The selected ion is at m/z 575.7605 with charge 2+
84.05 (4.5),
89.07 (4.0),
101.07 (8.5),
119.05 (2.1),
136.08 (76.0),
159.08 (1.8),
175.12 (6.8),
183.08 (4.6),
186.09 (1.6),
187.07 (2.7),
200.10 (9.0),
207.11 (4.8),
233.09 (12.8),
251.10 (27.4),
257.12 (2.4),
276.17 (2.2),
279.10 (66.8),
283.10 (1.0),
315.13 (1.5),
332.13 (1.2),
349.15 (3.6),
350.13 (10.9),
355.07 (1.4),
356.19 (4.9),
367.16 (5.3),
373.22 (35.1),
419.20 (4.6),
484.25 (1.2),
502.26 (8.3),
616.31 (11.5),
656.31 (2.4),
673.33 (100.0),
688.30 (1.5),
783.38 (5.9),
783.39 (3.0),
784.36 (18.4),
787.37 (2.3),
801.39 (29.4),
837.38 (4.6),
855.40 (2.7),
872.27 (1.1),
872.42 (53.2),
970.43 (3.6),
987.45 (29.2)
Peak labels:
175.12,y1
276.17,y2
373.22,y3
502.26,y4
616.31,y5
673.33,y6
801.39,y7
872.42,y8
987.45,y9
279.10,b2
350.13,b3
356.19,y3-NH3
484.25,y4-H2O
783.38,y7-H2O
784.36,y7-NH3
855.40,y8-NH3
970.43,y9-NH3
332.13,b3-H2O
251.10,a2
159.08,int(DA-CO)
186.09,int(QG)
187.07,int(DA)
200.10,int(AQ)
257.12,int(AQG)
315.13,int(DAQ)
84.05,imm. E-H2O
101.07,imm. Q
136.08,imm. Y
Candidates, best first:
#1 YDAQGNEPTR	99%
PTMs: none | Cleavages seen: 9 of 9 | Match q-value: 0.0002 | Source protein: beta-N-acetylhexosaminidase (SAMN05444388_102368, A0A1M5J3F4) | Protein positions: 550-559 | Measured neutral mass: 1149.506 Da | Order not shown by the fragments: none

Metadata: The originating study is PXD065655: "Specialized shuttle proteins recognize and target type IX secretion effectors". Source species: Flavobacterium johnsoniae. Proteolysis: trypsin. Run on Q Exactive Plus. Where isotope peaks gave a fragment's charge, it was converted to its singly charged m/z.